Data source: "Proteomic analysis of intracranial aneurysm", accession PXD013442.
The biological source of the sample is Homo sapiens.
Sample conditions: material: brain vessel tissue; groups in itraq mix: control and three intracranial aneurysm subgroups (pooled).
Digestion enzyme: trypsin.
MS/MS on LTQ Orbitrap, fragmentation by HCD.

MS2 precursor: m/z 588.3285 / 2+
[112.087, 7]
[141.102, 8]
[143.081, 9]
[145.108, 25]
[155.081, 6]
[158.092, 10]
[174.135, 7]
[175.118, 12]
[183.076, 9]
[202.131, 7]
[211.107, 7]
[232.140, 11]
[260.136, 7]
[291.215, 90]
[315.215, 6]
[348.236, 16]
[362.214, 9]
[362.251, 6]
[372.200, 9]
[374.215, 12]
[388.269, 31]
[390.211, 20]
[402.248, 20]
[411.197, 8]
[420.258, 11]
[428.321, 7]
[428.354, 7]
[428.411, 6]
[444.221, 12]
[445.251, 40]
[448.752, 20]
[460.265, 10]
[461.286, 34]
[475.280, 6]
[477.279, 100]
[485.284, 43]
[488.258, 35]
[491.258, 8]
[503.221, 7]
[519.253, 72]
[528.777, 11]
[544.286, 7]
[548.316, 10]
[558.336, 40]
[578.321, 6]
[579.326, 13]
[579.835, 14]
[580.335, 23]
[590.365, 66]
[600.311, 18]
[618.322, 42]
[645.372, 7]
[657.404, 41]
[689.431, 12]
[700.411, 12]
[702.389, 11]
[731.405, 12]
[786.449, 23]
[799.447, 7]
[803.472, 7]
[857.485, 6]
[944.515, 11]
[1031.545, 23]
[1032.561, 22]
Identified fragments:
- 175.118: y1 +R
- 374.215: y3 +QA
- 445.251: y4 +A
- 558.336: y5 +I
- 657.404: y6 +V
- 786.449: y7 +E
- 857.485: y8 +A
- 944.515: y9 +S
- 232.140: b1 +(itraq4)-S
- 390.211: b3 +SA
- 519.253: b4 +E
- 618.322: b5 +V
- 731.405: b6 +I
- 158.092: y1-NH3
- 372.200: b3-H2O
- 600.311: b5-H2O
- 362.214: a3
- 491.258: a4
- 579.326: precursor-H2O²⁺
- 112.087: imm R-NH3
- 145.108: intact tag
Likeliest peptide: (itraq4)-SSAEVIAQAR, probability 99%
Formula: C46[13C]3H86N15[15N]O17; Calculated mass: 1174.6428 Da; Precursor error: -0.3 ppm; Explained intensity: 36%; Cleavages seen: 8 of 9; Species: Homo sapiens; Precursor neutral mass: 1174.642 Da